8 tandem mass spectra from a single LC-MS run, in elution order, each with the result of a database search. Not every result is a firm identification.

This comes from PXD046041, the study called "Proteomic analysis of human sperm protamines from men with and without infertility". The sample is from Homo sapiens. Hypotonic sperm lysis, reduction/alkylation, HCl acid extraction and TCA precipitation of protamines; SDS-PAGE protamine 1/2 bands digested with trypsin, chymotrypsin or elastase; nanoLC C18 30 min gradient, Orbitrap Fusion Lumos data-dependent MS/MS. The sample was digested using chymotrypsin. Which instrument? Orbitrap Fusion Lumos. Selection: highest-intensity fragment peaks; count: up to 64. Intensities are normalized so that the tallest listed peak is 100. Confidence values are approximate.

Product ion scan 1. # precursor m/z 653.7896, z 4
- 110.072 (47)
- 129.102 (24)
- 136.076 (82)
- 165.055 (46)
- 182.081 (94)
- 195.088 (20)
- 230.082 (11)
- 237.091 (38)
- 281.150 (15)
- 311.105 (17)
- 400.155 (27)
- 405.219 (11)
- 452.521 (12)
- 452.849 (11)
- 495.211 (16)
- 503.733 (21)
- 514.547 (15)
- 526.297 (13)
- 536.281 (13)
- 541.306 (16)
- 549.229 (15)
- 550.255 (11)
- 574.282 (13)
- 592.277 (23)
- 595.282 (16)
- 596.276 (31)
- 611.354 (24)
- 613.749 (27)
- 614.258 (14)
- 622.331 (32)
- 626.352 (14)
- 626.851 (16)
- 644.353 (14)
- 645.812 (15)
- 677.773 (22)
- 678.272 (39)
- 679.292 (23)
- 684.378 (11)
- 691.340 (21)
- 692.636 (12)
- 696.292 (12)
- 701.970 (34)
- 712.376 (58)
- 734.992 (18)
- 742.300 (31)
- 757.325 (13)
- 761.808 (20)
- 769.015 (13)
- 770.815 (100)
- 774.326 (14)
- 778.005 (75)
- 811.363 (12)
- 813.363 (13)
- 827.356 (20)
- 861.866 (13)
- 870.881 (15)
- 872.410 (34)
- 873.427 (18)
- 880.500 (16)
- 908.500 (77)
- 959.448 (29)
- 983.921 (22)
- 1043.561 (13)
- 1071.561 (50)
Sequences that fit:
1. HGQEQGHHGQ[+0.9840]EEQGLSPEHVEVY | 0.75
2. HGQEQ[+0.9840]GHHGQEEQGLSPEHVEVY | 0.10
3. HGQ[+0.9840]EQGHHGQEEQGLSPEHVEVY | 0.10
Protein: Protamine-2 (PRM2, P04554)
Taxon: Homo sapiens
Identified fragments, taking the likeliest candidate:
| m/z | ion |
|---|---|
| 770.815 | b14++ |
| 182.081 | y1 |
| 136.076 | Imm-Y |
| 778.005 | b21+++ |
| 110.072 | Imm-H |
| 678.272 | b12++ |
| 701.970 | b19+++ |
| 872.410 | y7 |
| 742.300 | b13++ |
| 959.448 | y8 |
| 613.749 | b11++ |
| 592.277 | internal PEHVE |
| 983.921 | b18++ |
| 691.340 | internal PEHVEV |
| 827.356 | b15++ |
| 195.088 | b2 |
| 761.808 | b14-H2O++ |
| 734.992 | b20+++ |
| 281.150 | y2 |
| 549.229 | b10++ |
| 870.881 | b16++ |
| 774.326 | b7 |
| 861.866 | b16-H2O++ |
| 452.521 | b12+++ |

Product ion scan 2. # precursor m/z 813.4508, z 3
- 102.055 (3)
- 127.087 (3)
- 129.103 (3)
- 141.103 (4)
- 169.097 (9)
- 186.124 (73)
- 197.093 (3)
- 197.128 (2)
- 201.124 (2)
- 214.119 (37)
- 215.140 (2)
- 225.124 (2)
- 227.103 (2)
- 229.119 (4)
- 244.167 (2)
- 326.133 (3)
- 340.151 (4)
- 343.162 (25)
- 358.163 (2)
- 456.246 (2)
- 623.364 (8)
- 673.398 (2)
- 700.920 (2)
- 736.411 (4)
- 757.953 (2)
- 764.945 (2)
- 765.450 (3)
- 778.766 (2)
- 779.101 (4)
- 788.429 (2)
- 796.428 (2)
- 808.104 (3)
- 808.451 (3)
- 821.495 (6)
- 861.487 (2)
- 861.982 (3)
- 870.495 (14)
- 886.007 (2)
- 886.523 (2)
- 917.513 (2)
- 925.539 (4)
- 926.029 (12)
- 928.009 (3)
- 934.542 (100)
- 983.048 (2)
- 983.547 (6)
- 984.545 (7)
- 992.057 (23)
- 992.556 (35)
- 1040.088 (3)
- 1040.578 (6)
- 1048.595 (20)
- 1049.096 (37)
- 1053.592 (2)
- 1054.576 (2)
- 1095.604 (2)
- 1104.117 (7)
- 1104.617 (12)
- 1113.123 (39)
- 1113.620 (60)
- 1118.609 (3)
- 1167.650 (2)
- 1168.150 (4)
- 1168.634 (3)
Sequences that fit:
1. NVEIDPEIQKVKSREREQIK | 0.90
Cleavages seen: 9 of 19
Protein: Keratin, type II cytoskeletal 1 (KRT1, P04264)
Taxon: Homo sapiens
Identified fragments:
| m/z | ion |
|---|---|
| 934.542 | y15++ |
| 186.124 | a2 |
| 1113.620 | y18++ M+1 |
| 1113.123 | y18++ |
| 1049.096 | y17++ M+1 |
| 214.119 | b2 |
| 992.556 | y16++ M+1 |
| 343.162 | b3 |
| 992.057 | y16++ |
| 1048.595 | y17++ |
| 1104.617 | y18-NH3++ |
| 926.029 | y15-NH3++ |
| 1104.117 | y18-H2O++ |
| 821.495 | y13++ |
| 983.547 | y16-NH3++ |
| 925.539 | y15-H2O++ |
| 229.119 | internal VE |
| 340.151 | internal EID-H2O |
| 1040.088 | y17-NH3++ |
| 102.055 | Imm-E |
| 326.133 | b3-NH3 |
| 129.103 | y1-H2O |
| 765.450 | y12++ M+1 |
| 197.093 | b2-NH3 |
| 983.048 | y16-H2O++ |
| 227.103 | internal PE |
| 764.945 | y12++ |
| 700.920 | y11++ |
| 886.007 | y14++ |
| 201.124 | internal VE-CO |
| 358.163 | internal EID |
| 673.398 | y5 |
| 456.246 | b4 |

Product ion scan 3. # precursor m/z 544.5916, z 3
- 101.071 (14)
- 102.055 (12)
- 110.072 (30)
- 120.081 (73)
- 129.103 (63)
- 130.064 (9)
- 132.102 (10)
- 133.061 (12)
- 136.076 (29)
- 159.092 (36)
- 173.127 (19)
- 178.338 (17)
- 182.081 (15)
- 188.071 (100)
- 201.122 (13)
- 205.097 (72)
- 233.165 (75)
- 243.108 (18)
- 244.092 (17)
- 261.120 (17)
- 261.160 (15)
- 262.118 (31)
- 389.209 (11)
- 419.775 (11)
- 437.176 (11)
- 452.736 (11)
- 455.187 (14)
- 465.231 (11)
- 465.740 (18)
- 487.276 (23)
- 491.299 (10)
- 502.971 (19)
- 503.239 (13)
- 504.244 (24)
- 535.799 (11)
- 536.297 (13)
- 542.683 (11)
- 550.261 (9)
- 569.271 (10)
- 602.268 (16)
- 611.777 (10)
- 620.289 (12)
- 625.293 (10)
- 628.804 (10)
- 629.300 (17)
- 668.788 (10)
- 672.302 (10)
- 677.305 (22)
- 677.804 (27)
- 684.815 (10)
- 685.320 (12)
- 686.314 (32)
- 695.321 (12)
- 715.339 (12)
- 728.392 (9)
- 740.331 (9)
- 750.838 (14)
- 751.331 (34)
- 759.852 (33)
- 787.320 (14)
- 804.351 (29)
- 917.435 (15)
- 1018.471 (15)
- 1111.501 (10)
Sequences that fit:
1. LFDTHTLGNEN[+0.9840]KQN | 0.95
Cleavages seen: 10 of 13
Protein: Ferritin, mitochondrial (FTMT, Q8N4E7)
Taxon: Homo sapiens
Identified fragments:
| m/z | ion |
|---|---|
| 233.165 | a2 |
| 120.081 | Imm-F |
| 751.331 | y13-NH3++ |
| 759.852 | y13++ |
| 686.314 | y12++ |
| 110.072 | Imm-H |
| 804.351 | y7 |
| 677.804 | b12-NH3++ |
| 504.244 | y4 |
| 677.305 | y12-H2O++ |
| 243.108 | y2-H2O |
| 261.120 | y2 |
| 244.092 | y2-NH3 |
| 1018.471 | y9 |
| 261.160 | b2 |
| 917.435 | y8 |
| 750.838 | y13-H2O++ |
| 455.187 | internal DTHT |
| 101.071 | Imm-Q |
| 787.320 | y7-NH3 |
| 715.339 | b6 |
| 133.061 | y1 |
| 102.055 | Imm-E |
| 620.289 | y11-NH3++ |
| 389.209 | y3 |
| 569.271 | y10-H2O++ |
| 628.804 | y11++ |
| 1111.501 | b10-NH3 |

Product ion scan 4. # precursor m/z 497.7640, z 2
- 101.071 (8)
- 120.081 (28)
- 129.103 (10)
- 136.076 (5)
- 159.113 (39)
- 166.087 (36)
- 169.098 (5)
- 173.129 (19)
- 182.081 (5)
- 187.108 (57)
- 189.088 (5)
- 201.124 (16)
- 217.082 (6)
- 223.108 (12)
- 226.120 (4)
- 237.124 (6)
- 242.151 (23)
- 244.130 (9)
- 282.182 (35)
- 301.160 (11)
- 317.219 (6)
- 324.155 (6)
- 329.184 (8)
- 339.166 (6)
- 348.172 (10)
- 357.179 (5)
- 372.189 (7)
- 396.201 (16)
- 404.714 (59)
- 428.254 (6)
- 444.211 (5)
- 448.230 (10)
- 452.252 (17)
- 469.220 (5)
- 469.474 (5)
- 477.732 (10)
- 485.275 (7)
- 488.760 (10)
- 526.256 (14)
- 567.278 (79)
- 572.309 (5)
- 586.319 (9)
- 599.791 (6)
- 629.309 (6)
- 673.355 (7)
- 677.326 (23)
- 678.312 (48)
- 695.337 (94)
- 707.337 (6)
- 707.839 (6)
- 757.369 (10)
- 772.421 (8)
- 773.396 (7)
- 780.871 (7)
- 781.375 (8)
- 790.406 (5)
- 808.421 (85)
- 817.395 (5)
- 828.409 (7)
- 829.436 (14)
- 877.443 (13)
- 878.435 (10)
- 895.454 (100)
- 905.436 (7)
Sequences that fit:
1. VSLQDKTGF | 0.99
Cleavages seen: 8 of 8
Identified fragments:
| m/z | ion |
|---|---|
| 895.454 | y8 |
| 695.337 | y6 |
| 808.421 | y7 |
| 567.278 | y5 |
| 404.714 | y7++ |
| 187.108 | b2 |
| 678.312 | y6-NH3 |
| 159.113 | a2 |
| 166.087 | y1 |
| 282.182 | b3-H2O |
| 120.081 | Imm-F |
| 242.151 | internal LQ |
| 677.326 | y6-H2O |
| 173.129 | internal SL-CO |
| 452.252 | y4 |
| 201.124 | internal SL |
| 396.201 | y7-NH3++ |
| 829.436 | b8 |
| 526.256 | b5-NH3 |
| 877.443 | y8-H2O |
| 223.108 | y2 |
| 488.760 | precursor-H2O++ |
| 878.435 | y8-NH3 |
| 348.172 | y6++ |
| 448.230 | y8++ |
| 244.130 | internal DK |
| 101.071 | Imm-Q |
| 329.184 | internal SLQ |
| 772.421 | b7 |
| 372.189 | internal QDK |
| 485.275 | internal LQDK |
| 428.254 | b4 |
| 324.155 | y3 |
| 339.166 | y6-H2O++ |
| 357.179 | internal LQD |
| 790.406 | y7-H2O |
| 169.098 | b2-H2O |
| 444.211 | internal SLQD |

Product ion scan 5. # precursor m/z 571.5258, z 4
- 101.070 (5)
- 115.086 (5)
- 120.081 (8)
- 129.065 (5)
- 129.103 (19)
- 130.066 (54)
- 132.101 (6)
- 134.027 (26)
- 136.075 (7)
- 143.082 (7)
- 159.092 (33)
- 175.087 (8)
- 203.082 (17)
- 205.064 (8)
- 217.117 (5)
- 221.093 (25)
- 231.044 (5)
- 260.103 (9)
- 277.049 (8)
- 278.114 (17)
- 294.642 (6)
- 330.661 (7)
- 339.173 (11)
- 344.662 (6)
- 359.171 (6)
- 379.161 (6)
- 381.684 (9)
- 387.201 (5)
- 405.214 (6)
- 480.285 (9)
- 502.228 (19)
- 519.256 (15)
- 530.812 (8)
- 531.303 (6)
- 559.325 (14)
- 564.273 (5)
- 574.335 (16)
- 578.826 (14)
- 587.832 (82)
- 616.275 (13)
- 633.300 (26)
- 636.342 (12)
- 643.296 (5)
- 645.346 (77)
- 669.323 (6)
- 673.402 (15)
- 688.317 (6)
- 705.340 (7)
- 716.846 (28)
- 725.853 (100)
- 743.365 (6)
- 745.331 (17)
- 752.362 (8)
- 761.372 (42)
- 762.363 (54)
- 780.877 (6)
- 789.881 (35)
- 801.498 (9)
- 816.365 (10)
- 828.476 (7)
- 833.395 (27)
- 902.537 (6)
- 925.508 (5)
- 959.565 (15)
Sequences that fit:
1. KFENWGAC[+57.0215]DGGTGTKVRQGTL at M+1 | 0.90
Cleavages seen: 15 of 20
Protein: Midkine (MDK, P21741)
Taxon: Homo sapiens
Identified fragments:
| m/z | ion |
|---|---|
| 587.832 | y12++ |
| 645.346 | y13++ |
| 762.363 | b6 |
| 761.372 | precursor+++ |
| 159.092 | Imm-W |
| 716.846 | y14-NH3++ |
| 833.395 | b7 |
| 502.228 | b4-NH3 |
| 745.331 | b6-NH3 |
| 574.335 | y5 |
| 519.256 | b4 |
| 673.402 | y6 |
| 959.565 | y9 |
| 578.826 | y12-H2O++ |
| 559.325 | y11++ |
| 636.342 | y13-H2O++ |
| 816.365 | b7-NH3 |
| 381.684 | b6++ |
| 480.285 | y9++ |
| 801.498 | y7 |
| 752.362 | y15-NH3++ |
| 120.081 | Imm-F |
| 530.812 | y10++ |
| 705.340 | b5 |
| 902.537 | y8 |
| 132.101 | y1 |
| 688.317 | b5-NH3 |
| 405.214 | b3 |
| 780.877 | y16-NH3++ |
| 344.662 | b5-NH3++ |
| 129.065 | internal GA |
| 101.070 | Imm-Q |
| 387.201 | b3-H2O |

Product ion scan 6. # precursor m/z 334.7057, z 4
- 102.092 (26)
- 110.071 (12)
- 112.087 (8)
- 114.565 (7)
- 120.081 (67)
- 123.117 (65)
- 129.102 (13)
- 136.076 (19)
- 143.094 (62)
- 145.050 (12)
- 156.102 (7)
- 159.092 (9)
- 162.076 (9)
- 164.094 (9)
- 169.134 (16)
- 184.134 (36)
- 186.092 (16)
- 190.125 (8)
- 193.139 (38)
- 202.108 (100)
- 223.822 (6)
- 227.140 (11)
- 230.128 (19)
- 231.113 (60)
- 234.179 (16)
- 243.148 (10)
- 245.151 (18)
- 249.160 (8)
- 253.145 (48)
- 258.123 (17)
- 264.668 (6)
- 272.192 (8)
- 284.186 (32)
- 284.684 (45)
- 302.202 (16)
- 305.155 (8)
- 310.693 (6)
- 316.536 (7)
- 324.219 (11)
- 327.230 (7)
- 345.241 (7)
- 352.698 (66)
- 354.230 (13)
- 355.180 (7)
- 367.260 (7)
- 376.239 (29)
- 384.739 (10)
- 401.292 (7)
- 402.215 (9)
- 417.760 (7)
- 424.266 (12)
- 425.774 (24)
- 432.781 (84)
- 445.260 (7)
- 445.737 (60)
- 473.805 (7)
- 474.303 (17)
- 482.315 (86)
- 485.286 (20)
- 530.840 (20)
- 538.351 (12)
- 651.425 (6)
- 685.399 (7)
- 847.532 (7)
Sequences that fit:
1. QFPVGRIHRLL | 0.98
Cleavages seen: 6 of 10
Protein: Histone H2A type 1-A (H2AC1, Q96QV6)
Taxon: Homo sapiens
Identified fragments:
| m/z | ion |
|---|---|
| 482.315 | y8++ |
| 432.781 | y7++ |
| 120.081 | Imm-F |
| 530.840 | y9++ |
| 258.123 | b2-H2O |
| 354.230 | y9+++ |
| 424.266 | y7-NH3++ |
| 110.071 | Imm-H |
| 538.351 | y4 |
| 112.087 | Imm-R-NH3 |
| 355.180 | b3-H2O |
| 401.292 | y3 |
| 473.805 | y8-NH3++ |
| 847.532 | y7-NH3 |
| 651.425 | y5 |

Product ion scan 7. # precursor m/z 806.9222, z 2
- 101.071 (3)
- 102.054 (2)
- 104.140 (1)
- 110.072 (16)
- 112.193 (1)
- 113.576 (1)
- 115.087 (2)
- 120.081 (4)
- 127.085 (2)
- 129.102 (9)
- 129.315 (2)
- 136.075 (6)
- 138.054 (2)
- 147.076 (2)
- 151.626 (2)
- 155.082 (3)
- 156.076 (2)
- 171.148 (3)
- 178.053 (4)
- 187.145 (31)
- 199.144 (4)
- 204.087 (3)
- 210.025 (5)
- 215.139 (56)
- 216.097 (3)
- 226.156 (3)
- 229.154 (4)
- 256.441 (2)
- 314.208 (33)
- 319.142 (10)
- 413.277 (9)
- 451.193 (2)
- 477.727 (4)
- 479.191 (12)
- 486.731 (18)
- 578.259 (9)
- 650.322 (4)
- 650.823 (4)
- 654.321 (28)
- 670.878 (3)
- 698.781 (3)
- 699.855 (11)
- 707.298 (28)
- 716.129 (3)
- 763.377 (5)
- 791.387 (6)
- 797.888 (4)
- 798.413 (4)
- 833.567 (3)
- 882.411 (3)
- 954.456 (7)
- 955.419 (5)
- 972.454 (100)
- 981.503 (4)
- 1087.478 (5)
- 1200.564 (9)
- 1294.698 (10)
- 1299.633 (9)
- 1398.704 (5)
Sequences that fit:
1. TLVVLDPRTPSDHY | 0.90
Cleavages seen: 6 of 13
Protein: Protein-glutamine gamma-glutamyltransferase 4 (TGM4, P49221)
Taxon: Homo sapiens
Identified fragments:
| m/z | ion |
|---|---|
| 972.454 | y8 |
| 215.139 | b2 |
| 314.208 | b3 |
| 187.145 | a2 |
| 654.321 | internal PRTPSD |
| 486.731 | y8++ |
| 110.072 | Imm-H |
| 699.855 | y12++ |
| 1294.698 | b12 |
| 319.142 | y2 |
| 413.277 | b4 |
| 1299.633 | y11 |
| 1200.564 | y10 |
| 136.075 | Imm-Y |
| 1087.478 | y9 |
| 1398.704 | y12 |
| 955.419 | y8-NH3 |
| 798.413 | precursor-NH3++ |
| 199.144 | internal VV |
| 650.823 | y11++ M+1 |
| 650.322 | y11++ |
| 477.727 | y8-H2O++ |
| 171.148 | internal VV-CO |

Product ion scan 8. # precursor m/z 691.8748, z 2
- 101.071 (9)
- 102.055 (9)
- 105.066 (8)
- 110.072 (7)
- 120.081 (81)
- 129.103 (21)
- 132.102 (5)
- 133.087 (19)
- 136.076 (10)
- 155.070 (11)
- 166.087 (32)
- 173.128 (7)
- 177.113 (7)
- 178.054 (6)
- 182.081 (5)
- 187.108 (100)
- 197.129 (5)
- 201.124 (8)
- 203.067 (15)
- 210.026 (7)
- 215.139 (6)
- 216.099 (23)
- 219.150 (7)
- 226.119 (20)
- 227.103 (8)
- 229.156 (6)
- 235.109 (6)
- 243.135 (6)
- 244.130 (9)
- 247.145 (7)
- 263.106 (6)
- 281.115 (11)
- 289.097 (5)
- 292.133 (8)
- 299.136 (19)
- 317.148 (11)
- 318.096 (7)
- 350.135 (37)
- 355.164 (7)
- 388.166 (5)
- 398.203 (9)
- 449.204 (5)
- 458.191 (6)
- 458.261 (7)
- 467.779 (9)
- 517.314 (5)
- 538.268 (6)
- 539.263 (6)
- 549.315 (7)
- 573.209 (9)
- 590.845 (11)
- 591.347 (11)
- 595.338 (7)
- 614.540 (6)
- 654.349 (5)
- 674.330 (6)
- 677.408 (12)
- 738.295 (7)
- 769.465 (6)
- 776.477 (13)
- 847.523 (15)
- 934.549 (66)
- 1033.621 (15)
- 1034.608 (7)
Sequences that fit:
1. SDFVSAVKRNLF | 0.99
Cleavages seen: 8 of 11
Protein: A-kinase anchor protein 4 (AKAP4, Q5JQC9)
Taxon: Homo sapiens
Identified fragments:
| m/z | ion |
|---|---|
| 120.081 | Imm-F |
| 934.549 | y8 |
| 350.135 | b3 |
| 166.087 | y1 |
| 847.523 | y7 |
| 1033.621 | y9 |
| 203.067 | b2 |
| 776.477 | y6 |
| 677.408 | y5 |
| 591.347 | y10++ M+1 |
| 590.845 | y10++ |
| 467.779 | y8++ |
| 549.315 | y4 |
| 517.314 | y9++ |
| 449.204 | b4 |